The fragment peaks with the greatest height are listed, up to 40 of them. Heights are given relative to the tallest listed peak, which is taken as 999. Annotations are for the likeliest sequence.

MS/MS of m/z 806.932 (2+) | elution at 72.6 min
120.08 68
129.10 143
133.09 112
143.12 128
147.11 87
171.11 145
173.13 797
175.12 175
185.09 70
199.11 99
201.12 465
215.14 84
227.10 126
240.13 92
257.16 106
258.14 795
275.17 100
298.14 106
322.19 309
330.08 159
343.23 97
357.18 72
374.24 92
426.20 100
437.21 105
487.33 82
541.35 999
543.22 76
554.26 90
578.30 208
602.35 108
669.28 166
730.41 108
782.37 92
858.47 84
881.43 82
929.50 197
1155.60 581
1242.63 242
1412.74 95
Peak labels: y1 +K 147.11; y2 +Q 275.17; y3 +V 374.24; y4 +L 487.33; y5 +D 602.35; y6 +Q 730.41; y7 +Q 858.47; y8 +A 929.50; y10 +PE 1155.60; y10^2+ 578.30; y11 +S 1242.63; y13 +GL 1412.74; b2 +TV 201.12; b3 +G 258.14; y1-H2O 129.10; y2-H2O 257.16; b3-H2O 240.13; a2 173.13; int GL-CO 143.12; int GL 171.11; int SP 185.09; int PE-CO 199.11; int PE 227.10; int PEA 298.14; int QDL 357.18; int PEAQ 426.20; int PEAQQ 554.26; int PEAQQD 669.28
Top hit: TVGLSPEAQQDLVQK
Reliability: confident, 99%
Theoretical neutral mass: 1611.8468 Da; Share of listed intensity explained: 70%; Bonds covered: 12 of 14; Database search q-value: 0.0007; Precursor neutral mass: 1611.849 Da

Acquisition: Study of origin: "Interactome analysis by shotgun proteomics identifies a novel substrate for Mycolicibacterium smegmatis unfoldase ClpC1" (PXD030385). Source organism: Mycolicibacterium smegmatis MC2 155. Experimental condition: strain: MC2155; treatment: anti-FLAG co-immunoprecipitation. Digestion protease: trypsin. The measurements were made on Q Exactive.